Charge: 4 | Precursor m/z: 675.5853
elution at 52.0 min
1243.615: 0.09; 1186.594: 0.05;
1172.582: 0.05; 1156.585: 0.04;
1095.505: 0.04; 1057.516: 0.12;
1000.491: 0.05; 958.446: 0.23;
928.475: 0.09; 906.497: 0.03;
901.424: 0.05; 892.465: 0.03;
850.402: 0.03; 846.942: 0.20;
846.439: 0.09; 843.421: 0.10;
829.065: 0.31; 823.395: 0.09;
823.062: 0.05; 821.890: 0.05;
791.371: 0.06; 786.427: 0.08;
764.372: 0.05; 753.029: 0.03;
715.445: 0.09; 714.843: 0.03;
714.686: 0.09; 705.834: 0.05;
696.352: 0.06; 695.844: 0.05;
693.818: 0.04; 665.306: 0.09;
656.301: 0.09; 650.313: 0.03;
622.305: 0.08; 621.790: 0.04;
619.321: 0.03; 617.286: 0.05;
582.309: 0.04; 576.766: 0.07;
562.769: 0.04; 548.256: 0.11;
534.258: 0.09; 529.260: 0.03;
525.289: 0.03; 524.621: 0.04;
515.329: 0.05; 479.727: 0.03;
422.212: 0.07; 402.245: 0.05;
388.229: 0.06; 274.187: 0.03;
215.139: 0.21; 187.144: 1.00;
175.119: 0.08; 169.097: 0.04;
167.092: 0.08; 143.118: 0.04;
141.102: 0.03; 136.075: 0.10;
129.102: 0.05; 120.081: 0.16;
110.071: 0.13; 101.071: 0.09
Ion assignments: 175.119 -> y1 +R, 274.187 -> y2 +V, 388.229 -> y3 +N, 582.309 -> y4 +H[+57.0215], 696.352 -> y5 +N, 843.421 -> y6 +F, 422.212 -> y6++, 958.446 -> y7 +D, 479.727 -> y7++, 1057.516 -> y8 +V, 529.260 -> y8++, 1156.585 -> y9 +V, 1243.615 -> y10 +S, 622.305 -> y10++, 695.844 -> y11++ +F, 764.372 -> y12++ +H, 821.890 -> y13++ +D, 548.256 -> y13+++, 714.686 -> y17+++, 753.029 -> y18+++ +D, 791.371 -> y19+++ +D, 829.065 -> y20+++ +L, 215.139 -> b2 +TI, 1172.582 -> b10, 187.144 -> a2, 110.071 -> immonium H, 120.081 -> immonium F
Peptide candidates:
* TILDDLRTEDHFSVVDFNH[+57.0215]NVR | 75%
Precursor neutral mass: 2698.312 Da

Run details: Enzyme: trypsin. Acquisition instrument: Q Exactive HF-X.